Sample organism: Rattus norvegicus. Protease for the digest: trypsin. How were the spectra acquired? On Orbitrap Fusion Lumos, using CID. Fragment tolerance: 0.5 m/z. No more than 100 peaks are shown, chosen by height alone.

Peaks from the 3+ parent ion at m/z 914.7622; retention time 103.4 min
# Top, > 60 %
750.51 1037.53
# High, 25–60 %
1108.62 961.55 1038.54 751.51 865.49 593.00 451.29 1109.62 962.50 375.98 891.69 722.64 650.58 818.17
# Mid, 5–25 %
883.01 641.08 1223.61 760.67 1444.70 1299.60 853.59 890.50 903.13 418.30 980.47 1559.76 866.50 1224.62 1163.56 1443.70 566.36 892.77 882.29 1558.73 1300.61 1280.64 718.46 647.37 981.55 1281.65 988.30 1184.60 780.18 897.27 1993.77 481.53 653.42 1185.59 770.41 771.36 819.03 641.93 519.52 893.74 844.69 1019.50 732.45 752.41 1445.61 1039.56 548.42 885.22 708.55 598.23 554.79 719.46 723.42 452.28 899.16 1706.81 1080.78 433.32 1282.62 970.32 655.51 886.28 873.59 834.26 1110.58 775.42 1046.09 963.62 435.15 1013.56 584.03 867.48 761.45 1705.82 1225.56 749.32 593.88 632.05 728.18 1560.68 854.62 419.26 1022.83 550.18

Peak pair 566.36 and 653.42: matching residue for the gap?
gap=87.06; residue=serine (S); residue mass=87.03

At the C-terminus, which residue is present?
The residue is lysine (K).

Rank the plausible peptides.
[TMTpro]-IGGDAGDAFDGYDFGDDPSDK[TMTpro] (confidence 0.99)

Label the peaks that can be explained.
m/z 750.51: y4+
m/z 1037.53: y7+
m/z 1108.62: b9+
m/z 961.55: b8+
m/z 1038.54: y7+ isotope
m/z 751.51: y4+ isotope
m/z 865.49: y5+
m/z 593.00: y8++
m/z 451.29: y1+
m/z 1109.62: b9+ isotope
m/z 375.98: y4++
m/z 891.69: y13++
m/z 722.64: b12++
m/z 650.58: y9++
m/z 818.17: y12++
m/z 641.08: b11++
m/z 1223.61: b10+
m/z 760.67: y11++
m/z 1444.70: y10-H2O+
m/z 1299.60: y9+
m/z 853.59: b14++
m/z 890.50: b7+
m/z 418.30: b1+
m/z 980.47: y6+
m/z 866.50: y5+ isotope
m/z 1224.62: b10+ isotope
m/z 1443.70: b12+
m/z 566.36: y2+
m/z 1558.73: b13+
m/z 1300.61: y9+ isotope
m/z 1280.64: b11+
m/z 718.46: b5+
m/z 647.37: b4+
m/z 981.55: y6+ isotope
m/z 1184.60: y8+
m/z 780.18: b13++
m/z 653.42: y3+
m/z 1185.59: y8+ isotope
m/z 519.52: y7++
m/z 1019.50: y7-H2O+
m/z 1445.61: y10-H2O+ isotope
m/z 548.42: y2-H2O+
m/z 452.28: y1+ isotope
m/z 775.42: b6+
m/z 1705.82: b14+
m/z 632.05: b11-H2O++
m/z 419.26: b1+ isotope

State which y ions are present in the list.
y1, y2, y3, y4, y5, y6, y7, y8, y9, y11, y12 and y13.

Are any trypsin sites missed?
None were missed.